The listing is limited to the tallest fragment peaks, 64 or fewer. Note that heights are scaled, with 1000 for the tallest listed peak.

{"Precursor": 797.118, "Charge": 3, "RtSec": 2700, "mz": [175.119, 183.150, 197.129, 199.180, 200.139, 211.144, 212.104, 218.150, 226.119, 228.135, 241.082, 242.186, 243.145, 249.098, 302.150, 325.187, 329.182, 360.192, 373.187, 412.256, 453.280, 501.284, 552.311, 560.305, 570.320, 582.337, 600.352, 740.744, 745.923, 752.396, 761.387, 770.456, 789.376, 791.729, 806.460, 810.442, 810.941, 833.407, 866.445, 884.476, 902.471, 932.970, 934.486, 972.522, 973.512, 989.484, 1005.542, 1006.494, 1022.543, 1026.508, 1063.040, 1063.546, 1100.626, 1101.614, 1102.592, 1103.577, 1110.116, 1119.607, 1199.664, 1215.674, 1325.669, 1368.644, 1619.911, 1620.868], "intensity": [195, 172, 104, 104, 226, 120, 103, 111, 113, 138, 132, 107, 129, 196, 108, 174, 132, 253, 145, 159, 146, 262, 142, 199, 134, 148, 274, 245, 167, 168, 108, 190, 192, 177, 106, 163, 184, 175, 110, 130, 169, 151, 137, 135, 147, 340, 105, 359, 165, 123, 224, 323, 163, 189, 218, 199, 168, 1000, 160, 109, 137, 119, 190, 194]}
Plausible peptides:
- [+57.0215]-IPLNKFPGFAKPGTEQYLLAK, 20%
- IPLNK[+57.0215]FPGFAKPGTEQYLLAK, 15%
- other, 65%
Positional isomers that this scan does not fully resolve.
Measured neutral mass: 2388.332 Da
Labelled peaks under the best match: y2 = 218.150; y9 = 1022.543; y10 = 1119.607; y10++ = 560.305; y15++ = 810.442; y20++ = 1110.116; b6 = 770.456; b17++ = 973.512; y2-H2O = 200.139; int(FPG) = 302.150; int(PLN) = 325.187; int(PGFA) = 373.187; int(PLNK) = 453.280; int(PGFAK) = 501.284; int(PLNKF) = 600.352; y15++ isotope = 810.941

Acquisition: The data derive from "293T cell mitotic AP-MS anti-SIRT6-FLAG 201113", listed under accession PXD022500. Species: Homo sapiens. Sample details: strain: HEK293T; material: cells; treatment: paclitaxel (mitotic arrest); time: mitosis; medium: DMEM with 10% fetal bovine serum; extract: anti-FLAG immunoprecipitation, in-gel digest. Proteins were subjected to digestion with trypsin. MS instrument: Q Exactive HF | fragmentation: HCD.